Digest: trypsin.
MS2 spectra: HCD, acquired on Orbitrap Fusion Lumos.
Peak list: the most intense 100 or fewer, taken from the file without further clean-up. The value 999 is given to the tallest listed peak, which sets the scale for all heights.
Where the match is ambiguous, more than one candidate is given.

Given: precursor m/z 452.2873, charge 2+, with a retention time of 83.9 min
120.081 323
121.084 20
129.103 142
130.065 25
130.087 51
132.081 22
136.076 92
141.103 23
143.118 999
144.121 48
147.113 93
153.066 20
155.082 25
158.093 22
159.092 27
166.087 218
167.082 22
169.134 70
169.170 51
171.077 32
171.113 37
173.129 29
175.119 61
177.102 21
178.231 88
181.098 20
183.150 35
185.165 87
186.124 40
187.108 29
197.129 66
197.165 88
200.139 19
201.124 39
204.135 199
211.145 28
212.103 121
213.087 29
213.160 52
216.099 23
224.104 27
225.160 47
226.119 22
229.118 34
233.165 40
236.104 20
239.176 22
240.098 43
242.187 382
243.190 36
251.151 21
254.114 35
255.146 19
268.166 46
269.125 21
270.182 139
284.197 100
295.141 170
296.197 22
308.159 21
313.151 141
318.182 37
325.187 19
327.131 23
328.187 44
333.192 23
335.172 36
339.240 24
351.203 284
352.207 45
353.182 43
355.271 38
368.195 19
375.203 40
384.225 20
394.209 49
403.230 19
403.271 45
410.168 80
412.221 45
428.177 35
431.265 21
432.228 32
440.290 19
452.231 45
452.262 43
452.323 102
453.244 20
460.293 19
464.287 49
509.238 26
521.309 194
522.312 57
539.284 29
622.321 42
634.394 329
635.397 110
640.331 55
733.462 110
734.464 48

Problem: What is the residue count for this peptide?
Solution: It has 8 residues.

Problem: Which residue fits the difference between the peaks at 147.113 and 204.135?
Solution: They sit 57.022 apart, and that matches glycine (G) (residue mass 57.021).

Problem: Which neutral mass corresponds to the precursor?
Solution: That works out to 902.560 Da: (m/z − 1.00728) × 2.

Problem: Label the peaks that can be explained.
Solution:
147.113 → y1+ +K
204.135 → y2+ +G
351.203 → y3+ +F
464.287 → y4+ +L
521.309 → y5+ +G
634.394 → y6+ +I
733.462 → y7+ +V
171.113 → b1+ +[+57.0215]-I
270.182 → b2+ +V
440.290 → b4+ +IG
129.103 → y1-H2O+
130.087 → y1-NH3+
186.124 → y2-H2O+
187.108 → y2-NH3+
333.192 → y3-H2O+
143.118 → a1+
242.187 → a2+
355.271 → a3+
185.165 → int VI-CO
213.160 → int VI
284.197 → int IGL
318.182 → int GLF
375.203 → int GLFG
431.265 → int IGLF
120.081 → F immonium
121.084 → F immonium isotope
144.121 → a1+ isotope
243.190 → a2+ isotope
352.207 → y3+ isotope
522.312 → y5+ isotope
635.397 → y6+ isotope
734.464 → y7+ isotope

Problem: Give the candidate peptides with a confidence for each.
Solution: [+57.0215]-IVIGLFGK
Probability correct: 0.90
Other candidates: none found

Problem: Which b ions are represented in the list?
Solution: b1, b2 and b4.

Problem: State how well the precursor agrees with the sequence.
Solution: The error is +1.2 ppm, given a calculated m/z of 452.2867.